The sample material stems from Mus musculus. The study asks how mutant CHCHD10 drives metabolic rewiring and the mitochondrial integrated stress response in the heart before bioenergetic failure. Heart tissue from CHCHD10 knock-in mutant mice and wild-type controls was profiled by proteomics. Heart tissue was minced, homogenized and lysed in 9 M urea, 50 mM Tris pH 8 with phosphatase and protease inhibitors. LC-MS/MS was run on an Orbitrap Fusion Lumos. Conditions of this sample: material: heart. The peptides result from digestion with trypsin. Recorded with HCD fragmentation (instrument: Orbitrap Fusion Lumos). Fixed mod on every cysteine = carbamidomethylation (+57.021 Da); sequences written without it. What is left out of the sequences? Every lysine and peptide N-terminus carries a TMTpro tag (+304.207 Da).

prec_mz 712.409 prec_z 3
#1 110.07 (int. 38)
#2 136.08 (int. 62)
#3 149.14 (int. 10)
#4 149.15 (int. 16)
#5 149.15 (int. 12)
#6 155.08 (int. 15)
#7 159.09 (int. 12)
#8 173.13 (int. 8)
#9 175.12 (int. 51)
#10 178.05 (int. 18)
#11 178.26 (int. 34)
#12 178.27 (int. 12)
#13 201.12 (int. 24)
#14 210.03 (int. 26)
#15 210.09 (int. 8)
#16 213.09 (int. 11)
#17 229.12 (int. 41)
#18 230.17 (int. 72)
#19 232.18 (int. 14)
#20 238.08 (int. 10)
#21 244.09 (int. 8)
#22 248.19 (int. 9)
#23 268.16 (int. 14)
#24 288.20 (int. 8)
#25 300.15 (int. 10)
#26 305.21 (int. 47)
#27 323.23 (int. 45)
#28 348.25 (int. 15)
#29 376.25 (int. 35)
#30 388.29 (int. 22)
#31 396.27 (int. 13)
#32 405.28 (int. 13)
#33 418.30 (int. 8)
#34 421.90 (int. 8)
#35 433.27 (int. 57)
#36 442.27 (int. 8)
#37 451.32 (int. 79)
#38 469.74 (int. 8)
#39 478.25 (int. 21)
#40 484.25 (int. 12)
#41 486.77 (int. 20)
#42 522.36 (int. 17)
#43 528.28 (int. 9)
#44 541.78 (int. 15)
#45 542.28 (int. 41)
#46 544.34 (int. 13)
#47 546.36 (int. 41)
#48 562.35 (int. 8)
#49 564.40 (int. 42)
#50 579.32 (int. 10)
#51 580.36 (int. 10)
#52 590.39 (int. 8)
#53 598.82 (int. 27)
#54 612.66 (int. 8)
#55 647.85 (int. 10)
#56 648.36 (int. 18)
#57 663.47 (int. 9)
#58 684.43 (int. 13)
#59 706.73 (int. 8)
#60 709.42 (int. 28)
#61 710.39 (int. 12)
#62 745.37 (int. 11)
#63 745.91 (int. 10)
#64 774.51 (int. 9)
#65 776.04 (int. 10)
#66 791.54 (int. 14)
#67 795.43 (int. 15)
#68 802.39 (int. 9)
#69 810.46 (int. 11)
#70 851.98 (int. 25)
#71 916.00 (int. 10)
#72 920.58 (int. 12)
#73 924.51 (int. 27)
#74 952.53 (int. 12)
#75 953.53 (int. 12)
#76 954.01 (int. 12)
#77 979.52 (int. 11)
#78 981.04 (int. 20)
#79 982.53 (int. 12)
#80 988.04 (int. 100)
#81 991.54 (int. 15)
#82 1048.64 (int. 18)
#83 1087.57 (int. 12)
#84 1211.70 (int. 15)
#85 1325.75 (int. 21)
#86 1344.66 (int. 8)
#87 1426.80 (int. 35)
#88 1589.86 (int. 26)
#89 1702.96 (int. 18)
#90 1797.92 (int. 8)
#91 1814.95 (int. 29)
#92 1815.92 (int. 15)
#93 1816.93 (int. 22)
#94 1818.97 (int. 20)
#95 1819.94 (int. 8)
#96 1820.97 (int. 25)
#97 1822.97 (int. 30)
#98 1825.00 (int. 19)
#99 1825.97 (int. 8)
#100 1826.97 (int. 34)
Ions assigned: y1 +R 175.12, y4 +ALK 791.54, y4²⁺ 396.27, y5 +E 920.58, y6 +Q 1048.64, y7 +Y 1211.70, y8 +N 1325.75, y9 +T 1426.80, y10 +Y 1589.86, y10²⁺ 795.43, y11 +L 1702.96, y11²⁺ 851.98, b1 +Q 433.27, b2 +L 546.36, b3 +Y 709.42, b4 +T 810.46, b5 +N 924.51, b6 +Y 1087.57, b8 +QE 1344.66, b11²⁺ +ALK 981.04, y2-NH3 590.39, y4-NH3 774.51, a1 405.28, p-NH3³⁺ 706.73, immonium Y 136.08, cleaved tag 305.21
Leading candidate: QLYTNYQEALKR
How sure: confident
Lower-ranked matches: none in contention
Calculated mass: 2134.2032 Da
Bond coverage: 9 of 11
Source protein: Ras association (RalGDS/AF-6) and pleckstrin homology domains 1 (Raph1, F2Z3U3)
Order taken from the database: A9-K11